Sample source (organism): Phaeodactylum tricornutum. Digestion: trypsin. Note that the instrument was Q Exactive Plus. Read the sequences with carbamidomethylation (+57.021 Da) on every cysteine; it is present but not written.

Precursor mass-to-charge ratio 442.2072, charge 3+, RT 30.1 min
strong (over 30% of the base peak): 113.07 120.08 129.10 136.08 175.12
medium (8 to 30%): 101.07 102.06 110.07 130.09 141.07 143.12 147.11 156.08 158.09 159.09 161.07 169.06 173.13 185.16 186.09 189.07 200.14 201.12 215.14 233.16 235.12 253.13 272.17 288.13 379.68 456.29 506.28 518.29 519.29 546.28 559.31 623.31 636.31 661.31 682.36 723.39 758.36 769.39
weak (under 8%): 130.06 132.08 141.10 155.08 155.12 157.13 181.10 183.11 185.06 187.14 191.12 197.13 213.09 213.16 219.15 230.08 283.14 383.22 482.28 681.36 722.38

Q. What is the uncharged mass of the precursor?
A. Subtract 1.00728 from the m/z and multiply the result by 3: 1323.600 Da.

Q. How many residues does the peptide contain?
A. Length: 11 residues.

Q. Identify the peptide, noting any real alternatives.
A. ANFAYPDYAHR
Confidence: almost certain, 99%
Could also be: none close

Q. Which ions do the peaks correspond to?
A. 110.07 [H immonium], 120.08 [F immonium], 136.08 [Y immonium], 158.09 [a2], 169.06 [b2-17], 175.12 [y1], 186.09 [b2], 379.68 [y6^2], 383.22 [y3], 546.28 [y4], 758.36 [y6]

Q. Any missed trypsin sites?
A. No.

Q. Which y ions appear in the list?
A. y1, y3, y4 and y6.